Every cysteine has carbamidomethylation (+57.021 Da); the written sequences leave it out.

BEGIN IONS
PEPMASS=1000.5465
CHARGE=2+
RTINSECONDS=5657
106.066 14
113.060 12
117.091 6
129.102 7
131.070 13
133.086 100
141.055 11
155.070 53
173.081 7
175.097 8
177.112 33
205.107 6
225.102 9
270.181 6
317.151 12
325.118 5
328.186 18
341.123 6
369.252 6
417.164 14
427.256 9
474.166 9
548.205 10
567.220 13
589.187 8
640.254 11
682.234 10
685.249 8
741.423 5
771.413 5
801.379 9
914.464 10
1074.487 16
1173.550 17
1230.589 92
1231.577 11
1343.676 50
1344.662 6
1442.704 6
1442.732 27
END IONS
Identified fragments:
b6	801.379
b7	914.464
b8	1074.487
b9	1173.550
b10	1230.589
b11	1343.676
b12	1442.732
b13 2+	771.413
y3-H2O	328.186
internal VGL	270.181
internal VGLV	369.252
internal VVLD	427.256
Proposed peptide: (ac)-MEEKQILCVGLVVLDVI (99%)
Mods: acetylation on the N-terminus
Calculated mass: 1999.0734 Da
Mass error: +2.5 ppm
Intensity explained: 39%
Cleavages seen: 8 of 16
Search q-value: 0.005
Protein: Ketohexokinase (KHK, P50053)
Location: 1-17
Protein's organism: Homo sapiens
Neutral mass: 1999.078 Da

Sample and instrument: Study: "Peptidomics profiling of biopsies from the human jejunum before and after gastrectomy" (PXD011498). The material is from Homo sapiens. Enzyme: none (no digestion step). The data come from Q Exactive.